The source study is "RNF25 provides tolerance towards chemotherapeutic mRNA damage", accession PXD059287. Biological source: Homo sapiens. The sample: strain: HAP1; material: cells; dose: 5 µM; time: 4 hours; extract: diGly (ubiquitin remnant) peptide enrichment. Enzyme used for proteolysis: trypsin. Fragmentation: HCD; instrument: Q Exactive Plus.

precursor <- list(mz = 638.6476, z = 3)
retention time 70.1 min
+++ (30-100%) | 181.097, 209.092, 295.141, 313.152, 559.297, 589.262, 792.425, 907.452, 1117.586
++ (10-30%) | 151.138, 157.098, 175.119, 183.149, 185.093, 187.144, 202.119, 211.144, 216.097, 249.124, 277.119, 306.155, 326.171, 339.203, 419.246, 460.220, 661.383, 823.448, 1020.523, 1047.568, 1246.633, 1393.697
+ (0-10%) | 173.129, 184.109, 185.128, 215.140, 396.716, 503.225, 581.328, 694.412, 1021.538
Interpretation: [Gln->pyro-Glu]-QPPSQFEPLDMK[GG]LMR - secure, 99%
Calculated mass: 1912.9175 Da
Precursor error: +1.8 ppm
Explained intensity: 86%
Observed mass: 1912.921 Da
Order not shown by the fragments: Q1-P2, P3-Q5
Fragment ions: {"internal-PS-CO": 157.098, "y1": 175.119, "a2": 181.097, "internal-PL-CO": 183.149, "internal-PS": 185.093, "b2": 209.092, "internal-PL": 211.144, "internal-SQ": 216.097, "internal-FE-CO": 249.124, "internal-FE": 277.119, "internal-PSQ-H2O": 295.141, "y2": 306.155, "internal-PSQ": 313.152, "internal-PLD": 326.171, "y5++": 396.716, "y3": 419.246, "internal-PSQF": 460.220, "b5-H2O": 503.225, "y8++": 559.297, "internal-PSQFE": 589.262, "y4": 661.383, "y5": 792.425, "y6": 907.452, "y7": 1020.523, "y8": 1117.586, "y9": 1246.633, "y10": 1393.697}